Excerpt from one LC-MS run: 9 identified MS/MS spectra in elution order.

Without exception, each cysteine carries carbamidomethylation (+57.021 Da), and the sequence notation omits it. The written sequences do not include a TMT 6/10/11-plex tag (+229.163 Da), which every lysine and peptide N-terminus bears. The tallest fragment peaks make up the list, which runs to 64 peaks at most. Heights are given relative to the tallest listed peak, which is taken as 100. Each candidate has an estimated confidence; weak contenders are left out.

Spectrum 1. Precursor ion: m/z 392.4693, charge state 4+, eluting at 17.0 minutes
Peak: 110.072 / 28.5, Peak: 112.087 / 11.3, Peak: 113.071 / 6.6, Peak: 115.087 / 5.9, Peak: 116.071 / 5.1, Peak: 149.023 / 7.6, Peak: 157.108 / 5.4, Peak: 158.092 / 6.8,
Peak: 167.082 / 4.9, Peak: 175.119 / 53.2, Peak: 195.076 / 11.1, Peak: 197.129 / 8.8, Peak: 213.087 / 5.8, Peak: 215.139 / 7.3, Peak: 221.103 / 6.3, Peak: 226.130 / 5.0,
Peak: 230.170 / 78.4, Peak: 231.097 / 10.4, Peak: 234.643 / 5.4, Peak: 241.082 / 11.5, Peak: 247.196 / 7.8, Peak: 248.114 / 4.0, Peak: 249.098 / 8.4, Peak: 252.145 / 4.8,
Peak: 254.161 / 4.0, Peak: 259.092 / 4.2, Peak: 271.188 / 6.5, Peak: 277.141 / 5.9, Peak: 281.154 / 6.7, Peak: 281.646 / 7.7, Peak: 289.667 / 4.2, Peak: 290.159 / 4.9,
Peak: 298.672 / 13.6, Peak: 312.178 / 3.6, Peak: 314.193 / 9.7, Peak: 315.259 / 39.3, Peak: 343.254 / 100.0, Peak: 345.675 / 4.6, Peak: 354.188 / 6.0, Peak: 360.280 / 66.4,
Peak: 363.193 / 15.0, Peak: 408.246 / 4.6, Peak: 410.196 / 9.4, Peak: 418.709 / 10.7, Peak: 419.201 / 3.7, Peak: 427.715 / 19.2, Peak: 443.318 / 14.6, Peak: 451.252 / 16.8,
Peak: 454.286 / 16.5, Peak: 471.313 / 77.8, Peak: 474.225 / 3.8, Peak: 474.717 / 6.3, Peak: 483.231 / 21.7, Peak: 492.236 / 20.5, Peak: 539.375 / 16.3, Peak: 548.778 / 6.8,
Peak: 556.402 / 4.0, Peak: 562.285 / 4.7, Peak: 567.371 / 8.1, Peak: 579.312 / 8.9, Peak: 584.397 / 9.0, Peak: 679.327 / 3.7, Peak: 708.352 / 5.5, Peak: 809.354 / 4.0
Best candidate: LQLEEEQHRR (high)
Calculated mass: 1565.8477 Da; Precursor mass error: +0.3 ppm; Bond coverage: 8 of 9; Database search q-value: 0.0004; Species: Homo sapiens; Neutral mass: 1565.848 Da
Identified fragments: 175.119: y1, 234.643: y3²⁺, 298.672: y4²⁺, 363.193: y5²⁺, 427.715: y6²⁺, 492.236: y7²⁺, 548.778: y8²⁺, 343.254: b1, 471.313: b2, 584.397: b3, 157.108: y1-H2O, 158.092: y1-NH3, 314.193: y2-NH3, 451.252: y3-NH3, 226.130: y3-NH3²⁺, 579.312: y4-NH3, 290.159: y4-NH3²⁺, 708.352: y5-NH3, 354.188: y5-H2O²⁺, 418.709: y6-H2O²⁺, 419.201: y6-NH3²⁺, 483.231: y7-H2O²⁺, 454.286: b2-NH3, 567.371: b3-NH3, 315.259: a1, 443.318: a2, 556.402: a3, 231.097: int(EE-CO), 241.082: int(EE-H2O), 259.092: int(EE), 110.072: H immonium, 112.087: R-NH3 immonium, 230.170: intact tag

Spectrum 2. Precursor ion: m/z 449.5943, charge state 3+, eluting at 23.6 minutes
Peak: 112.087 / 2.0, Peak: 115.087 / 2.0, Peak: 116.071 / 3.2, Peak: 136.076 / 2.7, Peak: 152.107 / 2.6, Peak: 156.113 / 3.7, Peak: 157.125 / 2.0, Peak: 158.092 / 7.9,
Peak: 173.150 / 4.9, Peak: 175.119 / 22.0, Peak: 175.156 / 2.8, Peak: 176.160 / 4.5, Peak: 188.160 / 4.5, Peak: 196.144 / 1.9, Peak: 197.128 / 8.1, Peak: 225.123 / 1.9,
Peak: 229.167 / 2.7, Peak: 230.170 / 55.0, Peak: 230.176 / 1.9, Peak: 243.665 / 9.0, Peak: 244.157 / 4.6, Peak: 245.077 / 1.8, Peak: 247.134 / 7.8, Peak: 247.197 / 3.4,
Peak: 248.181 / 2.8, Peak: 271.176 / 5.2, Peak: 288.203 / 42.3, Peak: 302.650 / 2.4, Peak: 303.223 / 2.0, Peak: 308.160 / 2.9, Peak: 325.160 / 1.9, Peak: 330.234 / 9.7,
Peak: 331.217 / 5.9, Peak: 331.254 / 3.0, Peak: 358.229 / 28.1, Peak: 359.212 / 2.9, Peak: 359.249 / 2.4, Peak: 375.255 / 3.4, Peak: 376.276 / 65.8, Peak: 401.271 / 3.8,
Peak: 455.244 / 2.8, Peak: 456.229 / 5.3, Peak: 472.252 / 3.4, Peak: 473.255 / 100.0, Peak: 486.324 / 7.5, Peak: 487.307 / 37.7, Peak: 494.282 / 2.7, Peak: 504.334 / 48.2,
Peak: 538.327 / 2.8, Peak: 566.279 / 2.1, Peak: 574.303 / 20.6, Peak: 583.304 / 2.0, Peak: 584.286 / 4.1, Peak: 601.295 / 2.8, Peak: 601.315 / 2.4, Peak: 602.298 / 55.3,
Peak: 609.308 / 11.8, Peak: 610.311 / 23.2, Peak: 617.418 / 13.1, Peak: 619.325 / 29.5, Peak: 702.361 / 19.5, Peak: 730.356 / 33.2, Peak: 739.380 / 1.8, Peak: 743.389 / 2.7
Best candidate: QDEQLQK (high)
Calculated mass: 1345.7607 Da; Precursor mass error: +0.3 ppm; Bond coverage: 6 of 6; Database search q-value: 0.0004; Species: Homo sapiens; Neutral mass: 1345.761 Da
Identified fragments: 376.276: y1, 504.334: y2, 617.418: y3, 358.229: b1, 473.255: b2, 602.298: b3, 730.356: b4, 359.249: y1-NH3, 486.324: y2-H2O, 487.307: y2-NH3, 244.157: y2-NH3²⁺, 455.244: b2-H2O, 456.229: b2-NH3, 584.286: b3-H2O, 330.234: a1, 574.303: a3, 702.361: a4, 245.077: int(DE), 230.170: intact tag

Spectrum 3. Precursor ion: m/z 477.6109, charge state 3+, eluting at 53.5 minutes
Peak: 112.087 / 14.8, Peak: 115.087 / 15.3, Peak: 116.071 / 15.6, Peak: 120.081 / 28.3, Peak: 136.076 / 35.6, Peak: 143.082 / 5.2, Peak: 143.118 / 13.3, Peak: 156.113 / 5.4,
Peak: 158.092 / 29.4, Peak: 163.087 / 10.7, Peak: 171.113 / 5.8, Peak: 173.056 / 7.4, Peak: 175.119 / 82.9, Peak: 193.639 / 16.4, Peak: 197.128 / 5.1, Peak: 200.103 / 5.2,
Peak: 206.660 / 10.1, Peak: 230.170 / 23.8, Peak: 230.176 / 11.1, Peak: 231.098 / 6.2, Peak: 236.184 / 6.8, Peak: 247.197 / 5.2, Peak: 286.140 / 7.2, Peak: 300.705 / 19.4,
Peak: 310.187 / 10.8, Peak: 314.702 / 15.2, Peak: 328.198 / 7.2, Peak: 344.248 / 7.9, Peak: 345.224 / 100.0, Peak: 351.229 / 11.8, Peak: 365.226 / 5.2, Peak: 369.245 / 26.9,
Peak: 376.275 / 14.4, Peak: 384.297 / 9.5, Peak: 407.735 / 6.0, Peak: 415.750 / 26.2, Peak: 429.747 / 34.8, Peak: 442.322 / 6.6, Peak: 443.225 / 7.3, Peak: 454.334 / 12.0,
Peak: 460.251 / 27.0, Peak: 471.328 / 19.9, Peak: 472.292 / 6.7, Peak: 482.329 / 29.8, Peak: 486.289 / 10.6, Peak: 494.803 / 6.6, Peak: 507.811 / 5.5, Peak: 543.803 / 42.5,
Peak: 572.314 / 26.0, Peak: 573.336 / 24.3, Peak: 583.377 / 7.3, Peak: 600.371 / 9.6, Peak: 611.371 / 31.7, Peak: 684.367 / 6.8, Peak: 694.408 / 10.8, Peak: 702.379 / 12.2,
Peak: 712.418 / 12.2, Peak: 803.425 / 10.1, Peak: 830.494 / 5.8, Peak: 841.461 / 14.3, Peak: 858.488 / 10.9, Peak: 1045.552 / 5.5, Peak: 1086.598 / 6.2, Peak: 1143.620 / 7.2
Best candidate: RLETELDGLR (high)
Calculated mass: 1429.8092 Da; Precursor mass error: +1.2 ppm; Bond coverage: 8 of 9; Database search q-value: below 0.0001; Species: Homo sapiens; Neutral mass: 1429.811 Da
Identified fragments: 175.119: y1, 345.224: y3, 460.251: y4, 573.336: y5, 702.379: y6, 803.425: y7, 1045.552: y9, 193.639: b1²⁺, 314.702: b3²⁺, 365.226: b4²⁺, 858.488: b5, 429.747: b5²⁺, 486.289: b6²⁺, 1086.598: b7, 543.803: b7²⁺, 1143.620: b8, 572.314: b8²⁺, 158.092: y1-NH3, 328.198: y3-NH3, 443.225: y4-NH3, 684.367: y6-H2O, 482.329: b2-NH3, 611.371: b3-NH3, 712.418: b4-NH3, 841.461: b5-NH3, 830.494: a5, 143.118: int(GL-CO), 171.113: int(GL), 173.056: int(DG), 231.098: int(ET), 286.140: int(LDG), 112.087: R-NH3 immonium, 230.170: intact tag

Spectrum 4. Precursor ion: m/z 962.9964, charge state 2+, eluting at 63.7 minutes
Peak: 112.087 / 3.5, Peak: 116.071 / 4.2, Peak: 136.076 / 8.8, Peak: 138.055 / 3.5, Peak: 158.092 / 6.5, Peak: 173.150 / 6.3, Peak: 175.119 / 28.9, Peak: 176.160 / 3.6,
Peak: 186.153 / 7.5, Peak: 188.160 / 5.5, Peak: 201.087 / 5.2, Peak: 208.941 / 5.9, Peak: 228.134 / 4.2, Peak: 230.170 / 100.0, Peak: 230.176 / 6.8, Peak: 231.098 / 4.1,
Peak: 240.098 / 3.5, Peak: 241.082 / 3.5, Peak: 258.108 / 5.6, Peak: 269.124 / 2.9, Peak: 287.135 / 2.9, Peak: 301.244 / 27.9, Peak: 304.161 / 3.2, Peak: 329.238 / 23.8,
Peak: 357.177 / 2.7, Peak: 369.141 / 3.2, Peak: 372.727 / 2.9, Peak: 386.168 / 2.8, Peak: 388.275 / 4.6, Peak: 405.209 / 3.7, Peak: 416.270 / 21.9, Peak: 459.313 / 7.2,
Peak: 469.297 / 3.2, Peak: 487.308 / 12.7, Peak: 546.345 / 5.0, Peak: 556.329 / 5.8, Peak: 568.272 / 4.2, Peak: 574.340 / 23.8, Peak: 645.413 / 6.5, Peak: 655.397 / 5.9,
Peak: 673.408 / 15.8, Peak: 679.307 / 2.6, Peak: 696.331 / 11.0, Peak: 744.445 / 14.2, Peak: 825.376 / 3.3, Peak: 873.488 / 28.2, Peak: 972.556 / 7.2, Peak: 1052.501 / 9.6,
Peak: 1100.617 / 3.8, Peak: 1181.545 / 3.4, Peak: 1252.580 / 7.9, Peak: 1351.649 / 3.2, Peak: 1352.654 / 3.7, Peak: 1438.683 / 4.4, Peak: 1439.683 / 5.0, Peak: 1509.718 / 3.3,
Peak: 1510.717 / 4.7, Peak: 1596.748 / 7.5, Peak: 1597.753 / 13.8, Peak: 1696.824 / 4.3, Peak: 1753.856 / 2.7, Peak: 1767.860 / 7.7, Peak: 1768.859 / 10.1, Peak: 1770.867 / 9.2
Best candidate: VSASVAEVQEQYTER (high)
Calculated mass: 1923.9741 Da; Precursor mass error: +2.2 ppm; Bond coverage: 14 of 14; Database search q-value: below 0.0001; Species: Homo sapiens; Neutral mass: 1923.978 Da
Identified fragments: 175.119: y1, 304.161: y2, 405.209: y3, 568.272: y4, 696.331: y5, 825.376: y6, 1052.501: y8, 1181.545: y9, 1252.580: y10, 1351.649: y11, 1438.683: y12, 1509.718: y13, 1596.748: y14, 329.238: b1, 416.270: b2, 487.308: b3, 574.340: b4, 673.408: b5, 744.445: b6, 873.488: b7, 972.556: b8, 1100.617: b9, 158.092: y1-NH3, 287.135: y2-NH3, 679.307: y5-NH3, 469.297: b3-H2O, 556.329: b4-H2O, 655.397: b5-H2O, 301.244: a1, 388.275: a2, 459.313: a3, 546.345: a4, 645.413: a5, 201.087: int(AE), 228.134: int(VQ), 231.098: int(TE), 240.098: int(QE-H2O), 258.108: int(QE), 357.177: int(EVQ), 386.168: int(QEQ), 112.087: R-NH3 immonium, 136.076: Y immonium, 230.170: intact tag, 1352.654: y11 M+1, 1439.683: y12 M+1, 1510.717: y13 M+1, 1597.753: y14 M+1

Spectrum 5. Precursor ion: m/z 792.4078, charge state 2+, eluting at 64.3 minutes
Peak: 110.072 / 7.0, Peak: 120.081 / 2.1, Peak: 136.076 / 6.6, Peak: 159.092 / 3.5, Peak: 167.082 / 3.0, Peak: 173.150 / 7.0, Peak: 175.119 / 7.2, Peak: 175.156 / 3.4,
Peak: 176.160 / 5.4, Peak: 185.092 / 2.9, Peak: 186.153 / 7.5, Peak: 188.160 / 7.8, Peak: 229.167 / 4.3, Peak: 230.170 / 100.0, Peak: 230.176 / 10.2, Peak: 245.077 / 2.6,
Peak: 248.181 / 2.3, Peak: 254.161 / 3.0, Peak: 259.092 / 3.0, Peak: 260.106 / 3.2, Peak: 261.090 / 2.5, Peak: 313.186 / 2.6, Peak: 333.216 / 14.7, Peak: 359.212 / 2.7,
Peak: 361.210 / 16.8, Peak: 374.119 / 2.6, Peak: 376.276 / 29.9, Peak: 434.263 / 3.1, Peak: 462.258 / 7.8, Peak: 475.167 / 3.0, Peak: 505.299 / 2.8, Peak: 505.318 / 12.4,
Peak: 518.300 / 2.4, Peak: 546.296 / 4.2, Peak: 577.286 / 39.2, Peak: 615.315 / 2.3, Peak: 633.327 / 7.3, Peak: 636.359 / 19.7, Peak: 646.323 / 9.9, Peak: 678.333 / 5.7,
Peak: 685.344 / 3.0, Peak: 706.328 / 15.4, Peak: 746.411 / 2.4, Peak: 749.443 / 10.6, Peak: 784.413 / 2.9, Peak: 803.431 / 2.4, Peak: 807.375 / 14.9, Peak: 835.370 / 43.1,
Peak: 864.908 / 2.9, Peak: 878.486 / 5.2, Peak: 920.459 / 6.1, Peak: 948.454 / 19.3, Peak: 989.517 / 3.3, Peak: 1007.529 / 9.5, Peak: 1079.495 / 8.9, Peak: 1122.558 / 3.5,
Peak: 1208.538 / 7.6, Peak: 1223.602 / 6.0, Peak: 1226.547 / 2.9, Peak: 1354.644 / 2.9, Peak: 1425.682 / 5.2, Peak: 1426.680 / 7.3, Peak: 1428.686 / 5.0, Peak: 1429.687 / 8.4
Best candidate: MTDEEIMEK (high)
Calculated mass: 1582.7988 Da; Precursor mass error: +1.4 ppm; Bond coverage: 8 of 8; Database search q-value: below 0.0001; Species: Homo sapiens; Neutral mass: 1582.801 Da
Identified fragments: 376.276: y1, 505.318: y2, 636.359: y3, 749.443: y4, 878.486: y5, 1007.529: y6, 1122.558: y7, 1223.602: y8, 361.210: b1, 462.258: b2, 577.286: b3, 706.328: b4, 835.370: b5, 948.454: b6, 1079.495: b7, 1208.538: b8, 989.517: y6-H2O, 333.216: a1, 434.263: a2, 678.333: a4, 807.375: a5, 920.459: a6, 245.077: int(DE), 259.092: int(EE), 261.090: int(ME), 374.119: int(DEE), 475.167: int(TDEE), 230.170: intact tag

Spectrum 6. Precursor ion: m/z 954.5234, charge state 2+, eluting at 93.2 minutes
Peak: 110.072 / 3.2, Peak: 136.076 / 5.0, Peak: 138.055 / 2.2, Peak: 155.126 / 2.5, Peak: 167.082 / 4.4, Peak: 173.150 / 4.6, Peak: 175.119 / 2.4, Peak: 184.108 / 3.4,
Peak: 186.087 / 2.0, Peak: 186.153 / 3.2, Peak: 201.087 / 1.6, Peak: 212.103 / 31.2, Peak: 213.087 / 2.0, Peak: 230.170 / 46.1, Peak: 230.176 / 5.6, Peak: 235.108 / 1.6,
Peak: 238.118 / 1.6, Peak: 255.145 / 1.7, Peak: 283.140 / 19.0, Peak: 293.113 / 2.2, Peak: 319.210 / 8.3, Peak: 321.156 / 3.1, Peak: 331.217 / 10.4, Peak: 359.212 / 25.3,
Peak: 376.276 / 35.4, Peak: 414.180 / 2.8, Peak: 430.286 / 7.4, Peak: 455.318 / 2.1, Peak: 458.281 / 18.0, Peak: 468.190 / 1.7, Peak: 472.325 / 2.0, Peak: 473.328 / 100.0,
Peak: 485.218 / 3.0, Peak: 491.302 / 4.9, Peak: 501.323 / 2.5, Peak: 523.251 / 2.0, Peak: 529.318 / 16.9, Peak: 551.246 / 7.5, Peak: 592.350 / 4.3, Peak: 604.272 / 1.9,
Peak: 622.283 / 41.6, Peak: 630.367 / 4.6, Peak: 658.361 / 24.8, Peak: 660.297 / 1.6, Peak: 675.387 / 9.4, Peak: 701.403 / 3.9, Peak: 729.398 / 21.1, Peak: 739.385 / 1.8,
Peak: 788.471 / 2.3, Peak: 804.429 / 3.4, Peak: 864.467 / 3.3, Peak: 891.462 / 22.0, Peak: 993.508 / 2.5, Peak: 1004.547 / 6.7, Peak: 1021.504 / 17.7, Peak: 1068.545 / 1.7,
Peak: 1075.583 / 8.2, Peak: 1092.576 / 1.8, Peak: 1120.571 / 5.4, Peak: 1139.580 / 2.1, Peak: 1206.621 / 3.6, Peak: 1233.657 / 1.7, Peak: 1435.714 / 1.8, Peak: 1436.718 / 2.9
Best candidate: EVAEAYEVLSDPK (high)
Calculated mass: 1907.0294 Da; Precursor mass error: +1.5 ppm; Bond coverage: 10 of 12; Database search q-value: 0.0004; Species: Homo sapiens; Neutral mass: 1907.032 Da
Identified fragments: 376.276: y1, 473.328: y2, 675.387: y4, 788.471: y5, 359.212: b1, 458.281: b2, 529.318: b3, 658.361: b4, 729.398: b5, 1021.504: b7, 1120.571: b8, 1233.657: b9, 1435.714: b11, 455.318: y2-H2O, 331.217: a1, 430.286: a2, 501.323: a3, 630.367: a4, 701.403: a5, 993.508: a7, 1092.576: a8, 201.087: int(AE), 213.087: int(DP), 235.108: int(AY), 293.113: int(YE), 136.076: Y immonium, 230.170: intact tag, 1436.718: b11 M+1

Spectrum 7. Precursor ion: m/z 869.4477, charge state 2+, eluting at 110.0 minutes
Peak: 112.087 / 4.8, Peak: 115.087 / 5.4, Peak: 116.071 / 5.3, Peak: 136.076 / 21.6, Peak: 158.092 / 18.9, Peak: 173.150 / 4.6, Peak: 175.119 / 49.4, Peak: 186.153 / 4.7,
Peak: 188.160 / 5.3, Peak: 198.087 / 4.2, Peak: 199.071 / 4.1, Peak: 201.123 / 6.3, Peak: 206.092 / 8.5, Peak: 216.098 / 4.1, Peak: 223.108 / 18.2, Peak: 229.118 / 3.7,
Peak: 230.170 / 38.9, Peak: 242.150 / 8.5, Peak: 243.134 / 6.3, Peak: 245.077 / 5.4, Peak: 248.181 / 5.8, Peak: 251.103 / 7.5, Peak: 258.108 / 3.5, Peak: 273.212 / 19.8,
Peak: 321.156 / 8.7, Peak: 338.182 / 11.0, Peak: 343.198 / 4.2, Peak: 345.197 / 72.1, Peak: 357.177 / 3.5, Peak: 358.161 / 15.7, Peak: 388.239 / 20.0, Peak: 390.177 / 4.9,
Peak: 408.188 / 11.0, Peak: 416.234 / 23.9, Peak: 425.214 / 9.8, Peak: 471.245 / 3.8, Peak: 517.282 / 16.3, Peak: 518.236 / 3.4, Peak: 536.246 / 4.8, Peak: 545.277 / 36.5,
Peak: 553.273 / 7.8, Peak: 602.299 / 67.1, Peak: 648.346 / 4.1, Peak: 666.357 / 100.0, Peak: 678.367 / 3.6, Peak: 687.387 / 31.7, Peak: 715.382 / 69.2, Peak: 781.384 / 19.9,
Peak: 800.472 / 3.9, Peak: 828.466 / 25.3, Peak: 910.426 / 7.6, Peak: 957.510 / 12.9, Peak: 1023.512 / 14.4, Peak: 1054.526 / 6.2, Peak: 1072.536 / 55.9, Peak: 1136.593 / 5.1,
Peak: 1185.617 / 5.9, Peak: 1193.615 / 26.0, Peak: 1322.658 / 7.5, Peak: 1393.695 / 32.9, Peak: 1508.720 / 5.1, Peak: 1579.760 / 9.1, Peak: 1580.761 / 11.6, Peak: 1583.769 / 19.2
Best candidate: DAEGILEDLQSYR (high)
Calculated mass: 1736.8784 Da; Precursor mass error: +1.4 ppm; Bond coverage: 12 of 12; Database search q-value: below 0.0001; Species: Homo sapiens; Neutral mass: 1736.881 Da
Identified fragments: 175.119: y1, 338.182: y2, 425.214: y3, 553.273: y4, 666.357: y5, 781.384: y6, 910.426: y7, 1023.512: y8, 1136.593: y9, 1193.615: y10, 1322.658: y11, 1393.695: y12, 345.197: b1, 416.234: b2, 545.277: b3, 602.299: b4, 715.382: b5, 828.466: b6, 957.510: b7, 1072.536: b8, 1185.617: b9, 158.092: y1-NH3, 321.156: y2-NH3, 408.188: y3-NH3, 536.246: y4-NH3, 648.346: y5-H2O, 1054.526: b8-H2O, 388.239: a2, 517.282: a3, 687.387: a5, 800.472: a6, 198.087: int(QS-H2O), 201.123: int(DL-CO), 216.098: int(QS), 223.108: int(SY-CO), 229.118: int(DL), 242.150: int(LQ), 243.134: int(LE), 245.077: int(ED), 251.103: int(SY), 258.108: int(AEG), 357.177: int(DLQ), 358.161: int(LED), 471.245: int(ILED), 112.087: R-NH3 immonium, 136.076: Y immonium, 230.170: intact tag

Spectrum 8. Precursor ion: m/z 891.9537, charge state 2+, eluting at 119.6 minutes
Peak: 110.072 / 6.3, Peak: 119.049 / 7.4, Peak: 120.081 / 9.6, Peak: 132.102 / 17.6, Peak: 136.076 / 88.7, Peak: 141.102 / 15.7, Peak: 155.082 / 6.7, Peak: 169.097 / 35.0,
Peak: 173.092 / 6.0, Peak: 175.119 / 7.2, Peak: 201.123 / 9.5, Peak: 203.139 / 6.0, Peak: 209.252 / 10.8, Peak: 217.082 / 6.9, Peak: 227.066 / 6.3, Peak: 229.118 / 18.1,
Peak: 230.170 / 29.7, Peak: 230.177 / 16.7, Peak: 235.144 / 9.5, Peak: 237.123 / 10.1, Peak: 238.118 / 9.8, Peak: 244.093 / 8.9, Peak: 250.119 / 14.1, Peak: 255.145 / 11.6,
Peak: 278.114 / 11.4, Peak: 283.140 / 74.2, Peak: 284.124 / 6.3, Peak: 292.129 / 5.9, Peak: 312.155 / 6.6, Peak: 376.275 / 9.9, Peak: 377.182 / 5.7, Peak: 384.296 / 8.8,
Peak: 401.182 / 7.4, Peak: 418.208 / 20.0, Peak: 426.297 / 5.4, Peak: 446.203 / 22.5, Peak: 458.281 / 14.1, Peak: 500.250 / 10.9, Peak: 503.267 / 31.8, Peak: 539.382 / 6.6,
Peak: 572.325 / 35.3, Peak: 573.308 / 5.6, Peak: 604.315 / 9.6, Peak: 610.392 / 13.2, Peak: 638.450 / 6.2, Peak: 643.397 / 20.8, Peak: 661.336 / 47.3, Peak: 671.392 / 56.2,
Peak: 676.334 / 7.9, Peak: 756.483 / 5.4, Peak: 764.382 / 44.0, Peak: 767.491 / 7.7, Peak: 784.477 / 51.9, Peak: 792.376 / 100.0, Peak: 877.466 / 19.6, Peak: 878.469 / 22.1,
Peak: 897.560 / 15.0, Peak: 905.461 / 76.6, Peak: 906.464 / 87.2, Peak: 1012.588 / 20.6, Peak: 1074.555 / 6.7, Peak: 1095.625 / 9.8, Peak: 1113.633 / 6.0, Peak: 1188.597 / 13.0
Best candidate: LDNVLLDTYQDASS (high)
Calculated mass: 1781.8886 Da; Precursor mass error: +2.4 ppm; Bond coverage: 7 of 13; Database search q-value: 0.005; Species: Homo sapiens; Neutral mass: 1781.893 Da
Identified fragments: 458.281: b2, 572.325: b3, 671.392: b4, 784.477: b5, 897.560: b6, 1012.588: b7, 1113.633: b8, 1095.625: b8-H2O, 643.397: a4, 756.483: a5, 136.076: Y immonium, 230.170: intact tag
Further peaks fit a co-eluting peptide: TGDTGMLPANYVEAI/2 at m/z 890.95, with 132.102: y1, 203.139: y2, 503.267: b3, 604.315: b4, 661.336: b5, 792.376: b6, 905.461: b7

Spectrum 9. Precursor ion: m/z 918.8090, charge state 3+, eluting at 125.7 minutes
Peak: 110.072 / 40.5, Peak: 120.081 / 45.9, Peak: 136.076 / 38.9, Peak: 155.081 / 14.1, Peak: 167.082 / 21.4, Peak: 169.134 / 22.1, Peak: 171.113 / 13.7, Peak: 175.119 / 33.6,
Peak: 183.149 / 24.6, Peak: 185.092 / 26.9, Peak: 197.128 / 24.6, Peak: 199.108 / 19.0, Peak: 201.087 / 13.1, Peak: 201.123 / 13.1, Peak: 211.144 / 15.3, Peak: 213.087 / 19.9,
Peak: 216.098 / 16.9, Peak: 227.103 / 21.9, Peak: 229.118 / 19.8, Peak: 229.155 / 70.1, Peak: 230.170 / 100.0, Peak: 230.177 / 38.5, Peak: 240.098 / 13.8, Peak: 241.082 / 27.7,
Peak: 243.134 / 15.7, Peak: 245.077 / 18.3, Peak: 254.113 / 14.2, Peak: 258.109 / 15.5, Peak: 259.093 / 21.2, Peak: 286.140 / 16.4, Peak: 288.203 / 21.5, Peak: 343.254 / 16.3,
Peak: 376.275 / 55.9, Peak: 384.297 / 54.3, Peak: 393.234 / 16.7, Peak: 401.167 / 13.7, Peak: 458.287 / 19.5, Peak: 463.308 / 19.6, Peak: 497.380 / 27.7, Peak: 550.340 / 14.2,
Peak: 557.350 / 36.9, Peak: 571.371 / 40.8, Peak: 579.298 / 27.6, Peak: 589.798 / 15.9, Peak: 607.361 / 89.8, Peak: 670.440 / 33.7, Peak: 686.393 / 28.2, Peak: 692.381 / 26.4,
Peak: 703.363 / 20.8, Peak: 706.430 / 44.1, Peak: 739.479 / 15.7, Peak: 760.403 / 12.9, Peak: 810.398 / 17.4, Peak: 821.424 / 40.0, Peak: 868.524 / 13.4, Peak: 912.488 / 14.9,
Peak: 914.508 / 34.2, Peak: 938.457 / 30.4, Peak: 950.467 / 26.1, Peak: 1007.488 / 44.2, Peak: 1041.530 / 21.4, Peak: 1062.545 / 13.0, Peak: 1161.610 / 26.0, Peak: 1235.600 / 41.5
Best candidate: YGELEEGIDVLDSDGNLVGSSK (high)
Calculated mass: 2753.4013 Da; Precursor mass error: +1.4 ppm; Bond coverage: 12 of 21; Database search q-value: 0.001; Species: Homo sapiens; Neutral mass: 2753.405 Da
Identified fragments: 376.275: y1, 463.308: y2, 550.340: y3, 607.361: y4, 706.430: y5, 393.234: b1, 579.298: b3, 692.381: b4, 821.424: b5, 950.467: b6, 1007.488: b7, 1235.600: b9, 286.140: int(GID), 136.076: Y immonium, 230.170: intact tag

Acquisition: The origin of the sample is Homo sapiens. Sample details: run type: fraction series; material: cells; fraction: 2. The sample was digested using trypsin. The fragmentation method was HCD, and the measurements were made on Q Exactive HF.